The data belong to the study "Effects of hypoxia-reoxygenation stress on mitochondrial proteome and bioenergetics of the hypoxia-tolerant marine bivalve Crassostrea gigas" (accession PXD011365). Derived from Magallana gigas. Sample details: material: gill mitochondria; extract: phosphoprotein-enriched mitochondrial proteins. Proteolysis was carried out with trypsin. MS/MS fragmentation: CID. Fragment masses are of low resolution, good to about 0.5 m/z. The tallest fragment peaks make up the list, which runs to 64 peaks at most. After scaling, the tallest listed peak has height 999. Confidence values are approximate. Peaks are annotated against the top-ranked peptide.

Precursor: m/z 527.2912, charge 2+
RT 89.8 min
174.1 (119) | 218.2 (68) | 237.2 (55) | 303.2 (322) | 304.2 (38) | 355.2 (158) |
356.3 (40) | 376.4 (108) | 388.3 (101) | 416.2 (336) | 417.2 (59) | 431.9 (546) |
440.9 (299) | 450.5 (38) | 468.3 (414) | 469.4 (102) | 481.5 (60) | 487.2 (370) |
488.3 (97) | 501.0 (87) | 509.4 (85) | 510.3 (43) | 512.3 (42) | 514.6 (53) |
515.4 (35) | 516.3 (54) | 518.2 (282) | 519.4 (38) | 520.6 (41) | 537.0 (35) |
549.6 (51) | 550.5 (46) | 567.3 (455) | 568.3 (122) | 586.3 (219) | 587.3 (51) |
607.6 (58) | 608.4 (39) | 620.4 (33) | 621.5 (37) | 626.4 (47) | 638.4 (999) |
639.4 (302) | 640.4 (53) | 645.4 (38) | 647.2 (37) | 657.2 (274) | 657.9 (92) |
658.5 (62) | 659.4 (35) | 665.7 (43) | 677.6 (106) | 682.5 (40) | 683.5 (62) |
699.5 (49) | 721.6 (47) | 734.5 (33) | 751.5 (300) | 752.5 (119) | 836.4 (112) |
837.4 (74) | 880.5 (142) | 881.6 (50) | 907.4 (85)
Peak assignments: b1+ (174.1) | y2+ (218.2) | b2+ (303.2) | y3+ (355.2) | y3+ isotope (356.3) | y7++ (376.4) | a3+ (388.3) | b3+ (416.2) | b3+ isotope (417.2) | y8-H2O++ (431.9) | y8++ (440.9) | y4+ (468.3) | y4+ isotope (469.4) | b4+ (487.2) | b4+ isotope (488.3) | precursor-H2O++ (518.2) | y5+ (567.3) | y5+ isotope (568.3) | b5+ (586.3) | b5+ isotope (587.3) | y6-H2O+ (620.4) | y6+ (638.4) | y6+ isotope (639.4) | b6+ (699.5) | y7-NH3+ (734.5) | y7+ (751.5) | y7+ isotope (752.5) | b7+ (836.4) | b7+ isotope (837.4) | y8+ (880.5) | y8+ isotope (881.6) | b8+ (907.4)
Interpretation: (+42.01)-MEIAVLHAK [almost certain, 99%]
Mods: acetylation on the N-terminus
Formula: C47H80N12O13S
Monoisotopic mass: 1052.5689 Da
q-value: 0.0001
Source protein: Ubiquitin-like domain-containing protein (A0A8W8LZ74)